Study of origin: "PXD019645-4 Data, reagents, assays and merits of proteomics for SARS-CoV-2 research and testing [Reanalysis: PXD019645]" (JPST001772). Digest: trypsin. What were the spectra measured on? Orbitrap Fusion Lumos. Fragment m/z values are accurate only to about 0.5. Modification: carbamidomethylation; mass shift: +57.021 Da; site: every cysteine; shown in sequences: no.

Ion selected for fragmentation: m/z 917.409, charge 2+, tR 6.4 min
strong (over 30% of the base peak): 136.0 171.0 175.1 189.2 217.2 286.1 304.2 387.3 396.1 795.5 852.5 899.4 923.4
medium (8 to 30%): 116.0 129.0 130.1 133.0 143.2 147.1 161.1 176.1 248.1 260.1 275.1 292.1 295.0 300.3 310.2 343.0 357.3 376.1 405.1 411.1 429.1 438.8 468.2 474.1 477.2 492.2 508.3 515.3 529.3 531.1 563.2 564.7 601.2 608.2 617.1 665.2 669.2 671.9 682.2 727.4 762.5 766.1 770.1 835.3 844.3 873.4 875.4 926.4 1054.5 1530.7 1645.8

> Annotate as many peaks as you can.
y1 147.1; y2 310.2; y3 411.1; y6 795.5; y7 852.5; y8 923.4; y9 1054.5; y11++ 671.9; y13 1530.7; y13++ 766.1; y14 1645.8; b2 189.2; b3 304.2; b4 405.1; b5 492.2; y1-NH3 130.1; y2-H2O 292.1; y4-H2O 508.3; b2-H2O 171.0; b3-H2O 286.1; a2 161.1; immonium Y 136.0

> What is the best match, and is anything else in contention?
{"STDTSCQMAGLRDTYK": "secure"}

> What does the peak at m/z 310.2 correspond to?
The identity of the m/z 310.2 peak is y2: the last 2 residues (YK), charge 1+.

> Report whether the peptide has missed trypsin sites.
1, on the C-terminal side of R12.